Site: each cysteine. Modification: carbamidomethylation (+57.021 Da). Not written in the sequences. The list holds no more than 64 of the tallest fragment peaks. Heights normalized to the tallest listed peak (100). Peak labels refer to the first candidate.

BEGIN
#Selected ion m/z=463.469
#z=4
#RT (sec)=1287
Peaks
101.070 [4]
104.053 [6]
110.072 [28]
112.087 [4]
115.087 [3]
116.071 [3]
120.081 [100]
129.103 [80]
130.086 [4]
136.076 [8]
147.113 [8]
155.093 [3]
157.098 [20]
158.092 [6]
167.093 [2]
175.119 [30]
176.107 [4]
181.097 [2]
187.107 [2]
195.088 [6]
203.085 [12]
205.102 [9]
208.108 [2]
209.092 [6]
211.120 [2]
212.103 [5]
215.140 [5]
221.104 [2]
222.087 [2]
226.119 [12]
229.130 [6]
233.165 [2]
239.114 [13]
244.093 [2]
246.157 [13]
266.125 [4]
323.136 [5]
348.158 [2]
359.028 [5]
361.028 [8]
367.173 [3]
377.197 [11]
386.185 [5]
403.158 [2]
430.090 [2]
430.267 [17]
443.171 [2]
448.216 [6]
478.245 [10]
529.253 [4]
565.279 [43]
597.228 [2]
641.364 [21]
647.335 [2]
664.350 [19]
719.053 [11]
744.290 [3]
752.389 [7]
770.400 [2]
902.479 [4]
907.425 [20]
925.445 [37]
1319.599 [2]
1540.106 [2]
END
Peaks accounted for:
y_1 175.119
y_2 246.157
y_3 377.197
y_4 478.245
y_5 565.279
y_6 664.350
y_13 4+ 367.173
b_3 386.185
b_6 744.290
y_1-NH3 158.092
y_2-NH3 229.130
y_12-H2O 1319.599
int VS 187.107
int MA 203.085
int TH-CO 211.120
int TH-H2O 221.104
int TH 239.114
int QD 244.093
int HQ 266.125
immonium M 104.053
immonium H 110.072
immonium R-NH3 112.087
immonium F 120.081
Putative peptide: FTHQDDNSNKVSTMAR (0.99)
Mods: none | Monoisotopic mass: 1849.8377 Da | Explained intensity: 48% | Bonds covered: 8 of 15 | Stretches of unproven order: F1-H3, Q4-D6, N7-K10

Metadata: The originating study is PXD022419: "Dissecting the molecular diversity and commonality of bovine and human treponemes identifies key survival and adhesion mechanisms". Experimental condition: material: cell pellet. enzyme=trypsin. Acquisition instrument: Q Exactive.